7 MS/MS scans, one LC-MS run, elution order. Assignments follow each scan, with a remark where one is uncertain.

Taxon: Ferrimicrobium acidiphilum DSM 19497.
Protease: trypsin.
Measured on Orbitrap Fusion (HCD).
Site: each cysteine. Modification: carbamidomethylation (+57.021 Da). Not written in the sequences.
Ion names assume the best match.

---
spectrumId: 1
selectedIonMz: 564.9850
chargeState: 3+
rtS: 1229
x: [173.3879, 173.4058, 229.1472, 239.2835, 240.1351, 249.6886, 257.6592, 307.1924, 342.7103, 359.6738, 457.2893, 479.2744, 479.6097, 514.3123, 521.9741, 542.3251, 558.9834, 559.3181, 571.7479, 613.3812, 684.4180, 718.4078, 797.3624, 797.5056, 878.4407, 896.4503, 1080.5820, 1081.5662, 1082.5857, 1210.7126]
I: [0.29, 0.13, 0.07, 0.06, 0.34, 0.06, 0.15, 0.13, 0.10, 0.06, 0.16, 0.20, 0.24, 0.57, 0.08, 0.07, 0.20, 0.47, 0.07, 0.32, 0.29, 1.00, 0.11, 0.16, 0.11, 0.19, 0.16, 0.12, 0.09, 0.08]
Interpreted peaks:
  457.2893 y(4)
  229.1472 y(4)++
  514.3123 y(5) +G
  257.6592 y(5)++
  613.3812 y(6) +V
  307.1924 y(6)++
  684.4180 y(7) +A
  342.7103 y(7)++
  797.5056 y(8) +L
  718.4078 y(14)++
  479.2744 y(14)+++
  521.9741 y(15)+++ +K
  896.4503 b(8)
  1080.5820 b(10) +LA
  240.1351 b(2)-H2O
  878.4407 b(8)-H2O
  558.9834 precursor-H2O+++
  479.6097 y(14)+++ isotope
Peptide matches:
#1 EKPQQGQ[+0.9840]VLAVGPGKR | 35%
#2 EKPQQ[+0.9840]GQVLAVGPGKR | 30%
#3 EKPQ[+0.9840]QGQVLAVGPGKR | 25%
Same sequence; the site is what is uncertain.

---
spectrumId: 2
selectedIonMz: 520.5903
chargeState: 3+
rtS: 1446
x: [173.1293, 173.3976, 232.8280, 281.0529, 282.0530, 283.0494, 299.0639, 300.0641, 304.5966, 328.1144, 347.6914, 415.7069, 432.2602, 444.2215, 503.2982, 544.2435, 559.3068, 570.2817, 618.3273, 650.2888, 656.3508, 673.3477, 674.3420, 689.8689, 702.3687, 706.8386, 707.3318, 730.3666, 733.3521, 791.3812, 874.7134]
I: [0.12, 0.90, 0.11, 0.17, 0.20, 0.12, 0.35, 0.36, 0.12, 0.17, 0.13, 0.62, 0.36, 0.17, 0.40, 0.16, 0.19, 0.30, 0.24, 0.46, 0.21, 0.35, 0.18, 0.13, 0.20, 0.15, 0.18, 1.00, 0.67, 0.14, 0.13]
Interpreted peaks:
  432.2602 y(4)
  503.2982 y(5) +A
  618.3273 y(6) +D
  733.3521 y(7) +N[+0.9840]
  415.7069 y(8)++ +P
  444.2215 y(9)++ +G
  559.3068 b(5)
  673.3477 b(7) +GG
  730.3666 b(8) +G
  328.1144 internal PN[+0.9840]D
Peptide matches:
#1 GRFPTGGGPN[+0.9840]DAGLSR | 90%

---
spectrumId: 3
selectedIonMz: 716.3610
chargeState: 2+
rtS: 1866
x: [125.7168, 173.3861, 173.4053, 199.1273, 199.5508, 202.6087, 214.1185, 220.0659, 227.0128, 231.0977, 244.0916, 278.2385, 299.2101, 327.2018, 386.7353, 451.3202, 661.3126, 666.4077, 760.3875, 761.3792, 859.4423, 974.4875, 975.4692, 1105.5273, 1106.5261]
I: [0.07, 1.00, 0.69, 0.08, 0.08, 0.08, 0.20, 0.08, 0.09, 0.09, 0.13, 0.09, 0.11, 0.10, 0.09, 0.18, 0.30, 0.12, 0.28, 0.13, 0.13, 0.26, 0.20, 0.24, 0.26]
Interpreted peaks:
  661.3126 y(6)
  760.3875 y(7) +V
  859.4423 y(8) +V
  974.4875 y(9) +D
  1105.5273 y(10) +M
  214.1185 b(3) +GGV
  327.2018 b(4) +I
  299.2101 a(4)
  1106.5261 y(10) isotope
Peptide matches:
#1 GGVIMDVVNAEQ[+0.9840]AK | 45%
#2 GGVIMDVVN[+0.9840]AEQAK | 40%
#3 something unlisted | 15%
Same sequence; the site is what is uncertain.

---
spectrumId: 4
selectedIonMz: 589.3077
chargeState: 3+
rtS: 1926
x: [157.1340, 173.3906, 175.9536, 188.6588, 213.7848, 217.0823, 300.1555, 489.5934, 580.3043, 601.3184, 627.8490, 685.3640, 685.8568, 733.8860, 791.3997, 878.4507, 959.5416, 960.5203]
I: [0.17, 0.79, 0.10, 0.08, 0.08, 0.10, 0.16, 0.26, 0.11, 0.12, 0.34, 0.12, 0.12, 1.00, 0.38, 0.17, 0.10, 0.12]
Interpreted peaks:
  627.8490 y(11)++
  685.3640 y(12)++ +D
  733.8860 y(13)++ +P
  489.5934 y(13)+++
  791.3997 y(14)++ +D
  300.1555 b(3) +ALD
  580.3043 b(11)-H2O++
  157.1340 a(2)
Peptide matches:
#1 ALDPDAPIIRDDLEGR | 90%

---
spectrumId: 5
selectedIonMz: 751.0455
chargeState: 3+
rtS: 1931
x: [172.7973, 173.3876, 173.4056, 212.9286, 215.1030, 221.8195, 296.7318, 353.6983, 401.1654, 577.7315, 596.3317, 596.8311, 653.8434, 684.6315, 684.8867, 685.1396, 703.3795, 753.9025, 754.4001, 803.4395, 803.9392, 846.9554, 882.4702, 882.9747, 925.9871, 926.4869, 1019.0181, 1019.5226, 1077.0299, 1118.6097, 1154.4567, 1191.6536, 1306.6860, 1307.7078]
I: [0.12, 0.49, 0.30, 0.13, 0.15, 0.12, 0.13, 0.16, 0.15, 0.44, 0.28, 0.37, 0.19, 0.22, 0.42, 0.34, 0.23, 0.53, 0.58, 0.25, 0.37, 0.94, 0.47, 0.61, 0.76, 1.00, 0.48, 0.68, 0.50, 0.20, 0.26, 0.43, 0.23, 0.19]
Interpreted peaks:
  1191.6536 y(10)
  596.3317 y(10)++
  1306.6860 y(11) +D
  653.8434 y(11)++
  703.3795 y(12)++ +V
  753.9025 y(13)++ +T
  803.4395 y(14)++ +V
  846.9554 y(15)++ +S
  882.4702 y(16)++ +A
  925.9871 y(17)++ +S
  1019.0181 y(19)++ +GE
  215.1030 b(2) +VN[+0.9840]
  401.1654 b(4) +GE
  596.8311 y(10)++ isotope
  754.4001 y(13)++ isotope
  803.9392 y(14)++ isotope
  882.9747 y(16)++ isotope
  926.4869 y(17)++ isotope
  1019.5226 y(19)++ isotope
Peptide matches:
#1 VN[+0.9840]GESASVTVDPAHEIVQ[+0.9840]IQR | 45%
#2 VN[+0.9840]GESASVTVDPAHEIVQIQ[+0.9840]R | 40%
Same sequence; the site is what is uncertain.

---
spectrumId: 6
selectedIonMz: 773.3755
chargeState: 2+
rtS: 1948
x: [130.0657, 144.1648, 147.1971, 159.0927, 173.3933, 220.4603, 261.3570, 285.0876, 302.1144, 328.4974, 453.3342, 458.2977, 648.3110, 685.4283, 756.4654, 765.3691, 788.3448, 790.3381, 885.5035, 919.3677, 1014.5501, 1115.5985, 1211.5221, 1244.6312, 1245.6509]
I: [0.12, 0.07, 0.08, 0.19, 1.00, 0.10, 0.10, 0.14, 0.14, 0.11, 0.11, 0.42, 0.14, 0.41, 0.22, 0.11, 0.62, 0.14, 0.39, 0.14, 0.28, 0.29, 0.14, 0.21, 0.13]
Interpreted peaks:
  458.2977 y(4)
  685.4283 y(7) +GGL
  756.4654 y(8) +A
  885.5035 y(9) +E
  1014.5501 y(10) +E
  1115.5985 y(11) +T
  1244.6312 y(12) +E
  302.1144 b(2) +WD
  159.0927 imm(W)
Peptide matches:
#1 WDETEEAGGLPTIK | 99%

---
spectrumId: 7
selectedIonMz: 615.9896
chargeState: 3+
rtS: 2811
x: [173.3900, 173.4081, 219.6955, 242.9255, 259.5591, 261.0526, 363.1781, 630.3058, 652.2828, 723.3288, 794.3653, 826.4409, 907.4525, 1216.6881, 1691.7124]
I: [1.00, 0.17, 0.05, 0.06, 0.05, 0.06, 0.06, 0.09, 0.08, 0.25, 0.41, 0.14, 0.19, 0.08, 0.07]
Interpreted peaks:
  363.1781 y(3) +MGR
  652.2828 y(5) +W[+31.9898]A
  723.3288 y(6) +A
  794.3653 y(7) +A
  907.4525 y(8) +L
  630.3058 b(7)
  826.4409 b(9) +PV
Peptide matches:
#1 TAADVTAPVLLAAW[+31.9898]AMGR | 35%
#2 something unlisted | 65%